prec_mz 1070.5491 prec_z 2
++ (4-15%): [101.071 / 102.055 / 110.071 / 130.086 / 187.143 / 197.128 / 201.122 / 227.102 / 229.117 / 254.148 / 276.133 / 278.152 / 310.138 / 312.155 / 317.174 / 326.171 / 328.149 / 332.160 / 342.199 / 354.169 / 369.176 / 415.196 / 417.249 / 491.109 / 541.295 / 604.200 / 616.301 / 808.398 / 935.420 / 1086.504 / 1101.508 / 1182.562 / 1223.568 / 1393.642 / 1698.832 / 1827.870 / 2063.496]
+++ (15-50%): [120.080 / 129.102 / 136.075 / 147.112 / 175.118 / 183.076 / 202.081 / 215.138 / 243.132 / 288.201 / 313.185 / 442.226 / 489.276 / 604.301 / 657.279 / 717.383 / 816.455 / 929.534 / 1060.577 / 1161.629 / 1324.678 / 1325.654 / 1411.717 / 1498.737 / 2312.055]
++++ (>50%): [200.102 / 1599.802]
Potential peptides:
1. AQIEVTSSYTMLVIDNVTR (confidence 99%)
Calculated mass: 2139.0882 Da; Mass error: -2.1 ppm; Intensity explained: 61%; Bonds covered: 15 of 18; Protein match: Titin (Ttn, A2ASS6); Organism: Mus musculus; Precursor neutral mass: 2139.084 Da
Assigned peaks: immonium Q at 101.071, immonium E at 102.055, immonium Y at 136.075, y1 at 175.118, b2-NH3 at 183.076, b2 at 200.102, internal VT at 201.122, internal IE-CO at 215.138, internal EV at 229.117, internal IE at 243.132, b3 at 313.185, internal IEV at 342.199, b4 at 442.226, y4 at 489.276, b5 at 541.295, y5 at 604.301, y6 at 717.383, y7 at 816.455, y8 at 929.534, y9 at 1060.577, y10 at 1161.629, y11 at 1324.678, y12 at 1411.717, y13 at 1498.737, y14 at 1599.802

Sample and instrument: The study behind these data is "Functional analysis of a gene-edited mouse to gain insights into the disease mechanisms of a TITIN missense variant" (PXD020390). The sample analysed here came from Mus musculus. Recorded for this sample: material: heart. The proteins were cleaved with trypsin. Source instrument: Q Exactive.